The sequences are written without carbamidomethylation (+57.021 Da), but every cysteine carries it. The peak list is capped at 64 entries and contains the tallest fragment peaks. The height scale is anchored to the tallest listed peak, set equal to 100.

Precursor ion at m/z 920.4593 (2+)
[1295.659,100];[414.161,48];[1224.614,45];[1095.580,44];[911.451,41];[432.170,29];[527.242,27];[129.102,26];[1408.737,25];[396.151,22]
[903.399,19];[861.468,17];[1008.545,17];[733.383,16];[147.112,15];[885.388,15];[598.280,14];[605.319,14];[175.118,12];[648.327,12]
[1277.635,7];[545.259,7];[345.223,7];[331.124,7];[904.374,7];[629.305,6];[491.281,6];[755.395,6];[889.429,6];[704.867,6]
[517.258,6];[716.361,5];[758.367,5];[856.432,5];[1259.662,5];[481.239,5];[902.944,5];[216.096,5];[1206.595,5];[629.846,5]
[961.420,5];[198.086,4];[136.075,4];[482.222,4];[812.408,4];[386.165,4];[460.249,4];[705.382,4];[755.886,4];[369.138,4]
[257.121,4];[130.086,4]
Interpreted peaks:
y1 +K	147.112
y5	491.281
y6 +N	605.319
y7 +Q	733.383
y8 +K	861.468
y9 +F	1008.545
y10 +S	1095.580
y11 +E	1224.614
y12 +A	1295.659
y12++	648.327
y13 +I	1408.737
y13++	704.867
y14++ +T	755.395
y15++ +N	812.408
b3 +ESN	331.124
b4 +T	432.170
b5 +I	545.259
y1-H2O	129.102
y1-NH3	130.086
y7-NH3	716.361
y11-H2O	1206.595
y12-H2O	1277.635
b4-H2O	414.161
b5-H2O	527.242
b6-H2O	598.280
b9-H2O	961.420
a5	517.258
p-H2O++	911.451
NT-H2O internal	198.086
NT internal	216.096
Top hit: ESNTIAESFKQNSGTVK 99%
Theoretical neutral mass: 1838.9010 Da
Error: +1.6 ppm
Intensity explained: 78%
Bonds covered: 12 of 16
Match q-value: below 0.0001
Protein match: Apolipophorin-III (A0A7M7G3C1)
Precursor neutral mass: 1838.904 Da
Residues the ladder does not order: E1-S2, S13-V16

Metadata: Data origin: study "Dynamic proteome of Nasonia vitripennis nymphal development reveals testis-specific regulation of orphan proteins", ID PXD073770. The biological source of the sample is Nasonia vitripennis. The proteins were cleaved with trypsin. Tandem mass spectra were obtained on Q Exactive HF.